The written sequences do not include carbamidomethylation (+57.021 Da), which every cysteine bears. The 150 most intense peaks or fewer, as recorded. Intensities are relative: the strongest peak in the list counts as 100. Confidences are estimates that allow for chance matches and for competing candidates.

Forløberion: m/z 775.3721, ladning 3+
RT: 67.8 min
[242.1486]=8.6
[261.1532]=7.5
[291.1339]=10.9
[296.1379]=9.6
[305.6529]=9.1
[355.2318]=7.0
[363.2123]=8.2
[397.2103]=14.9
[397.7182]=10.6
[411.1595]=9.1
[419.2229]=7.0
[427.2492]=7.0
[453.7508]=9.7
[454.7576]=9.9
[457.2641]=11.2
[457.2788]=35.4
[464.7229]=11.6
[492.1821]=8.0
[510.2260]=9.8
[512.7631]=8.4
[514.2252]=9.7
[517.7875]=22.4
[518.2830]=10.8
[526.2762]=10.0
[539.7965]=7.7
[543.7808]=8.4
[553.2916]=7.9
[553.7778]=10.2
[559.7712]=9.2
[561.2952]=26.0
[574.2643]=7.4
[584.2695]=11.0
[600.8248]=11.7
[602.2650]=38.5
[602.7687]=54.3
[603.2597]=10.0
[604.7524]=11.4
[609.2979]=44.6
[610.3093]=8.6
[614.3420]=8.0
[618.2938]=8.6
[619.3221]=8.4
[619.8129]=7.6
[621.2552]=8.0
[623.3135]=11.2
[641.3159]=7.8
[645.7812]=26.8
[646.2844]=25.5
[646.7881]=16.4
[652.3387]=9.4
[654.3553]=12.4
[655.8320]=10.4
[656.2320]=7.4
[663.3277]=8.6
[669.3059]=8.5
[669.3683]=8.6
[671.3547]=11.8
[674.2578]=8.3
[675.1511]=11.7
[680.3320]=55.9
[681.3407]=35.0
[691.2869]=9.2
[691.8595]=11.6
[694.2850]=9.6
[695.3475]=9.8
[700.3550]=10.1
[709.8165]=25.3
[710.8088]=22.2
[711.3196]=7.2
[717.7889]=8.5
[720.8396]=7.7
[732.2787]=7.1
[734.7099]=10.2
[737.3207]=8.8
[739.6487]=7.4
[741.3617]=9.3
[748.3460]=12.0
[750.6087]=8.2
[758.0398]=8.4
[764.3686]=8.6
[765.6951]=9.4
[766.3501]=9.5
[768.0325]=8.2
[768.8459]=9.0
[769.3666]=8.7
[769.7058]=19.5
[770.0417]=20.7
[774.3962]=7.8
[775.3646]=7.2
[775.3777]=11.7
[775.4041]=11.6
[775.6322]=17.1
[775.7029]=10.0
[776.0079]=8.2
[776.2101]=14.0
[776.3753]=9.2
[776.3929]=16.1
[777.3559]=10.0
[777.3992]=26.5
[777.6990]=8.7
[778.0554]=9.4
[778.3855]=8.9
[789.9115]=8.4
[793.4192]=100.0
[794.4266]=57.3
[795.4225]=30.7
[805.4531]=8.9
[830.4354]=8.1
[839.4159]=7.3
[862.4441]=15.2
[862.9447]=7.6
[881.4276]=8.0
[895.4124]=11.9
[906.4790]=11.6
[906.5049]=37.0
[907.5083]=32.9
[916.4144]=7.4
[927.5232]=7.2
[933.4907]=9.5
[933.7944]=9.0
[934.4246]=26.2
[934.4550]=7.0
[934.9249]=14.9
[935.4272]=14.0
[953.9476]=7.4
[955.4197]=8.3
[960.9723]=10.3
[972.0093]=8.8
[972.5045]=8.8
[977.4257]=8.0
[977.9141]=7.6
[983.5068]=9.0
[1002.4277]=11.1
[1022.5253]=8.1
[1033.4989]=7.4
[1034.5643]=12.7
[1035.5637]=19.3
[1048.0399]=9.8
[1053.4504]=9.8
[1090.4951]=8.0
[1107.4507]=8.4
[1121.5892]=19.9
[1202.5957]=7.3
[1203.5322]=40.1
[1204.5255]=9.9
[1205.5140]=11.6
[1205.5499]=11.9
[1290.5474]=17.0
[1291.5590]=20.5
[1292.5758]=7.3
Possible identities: {"GHSEVVAILQSPGDWMCPVNK": "99%"}
Mods: only the fixed ones; Formula: C101H158N28O31S2; Monoisotopic mass: 2323.1089 Da; Precursor mass error: -6.2 ppm; Share of listed intensity explained: 47%; From protein: E3 ubiquitin-protein ligase HECTD1 (HECTD1, Q9ULT8); Location: 471-491; Measured neutral mass: 2323.094 Da; Stretches of unproven order: G1-E4, P12-D14, M16-C17, P18-V19, N20-K21
Identified fragments: b8 at 793.4192; b8 M+1 at 794.4266; b7 at 680.3320; y10^2 M+1 at 602.7687; b6 at 609.2979; y10 at 1203.5322; y10^2 at 602.2650; b9 at 906.5049; y4 at 457.2788; b7 M+1 at 681.3407; b9 M+1 at 907.5083; y11^2 at 645.7812; y7 at 934.4246; b11^2 at 561.2952; y11^2 M+1 at 646.2844; y12^2 at 709.8165; b10^2 at 517.7875; precursor-NH3^3 M+1 at 770.0417; y11 M+1 at 1291.5590; b11 at 1121.5892; precursor-NH3^3 at 769.7058; y11 at 1290.5474; y11^2 M+2 at 646.7881; b8^2 at 397.2103; y7 M+1 at 935.4272; b10 at 1034.5643; y6 at 748.3460; b12-H2O^2 at 600.8248; precursor^3 at 775.3777; y10 M+1 at 1204.5255; b5 at 510.2260; b9^2 at 453.7508; y13^2 at 766.3501; a7 at 652.3387; b4 at 411.1595; precursor-H2O^3 at 769.3666; int LQ at 242.1486; y2 at 261.1532; int ILQ at 355.2318

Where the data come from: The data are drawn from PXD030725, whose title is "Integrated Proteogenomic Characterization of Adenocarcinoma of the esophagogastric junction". The sample derives from Homo sapiens. Sample conditions: material: esophagogastric junction tissue. Cleavage enzyme: trypsin. MS instrument: autoflex.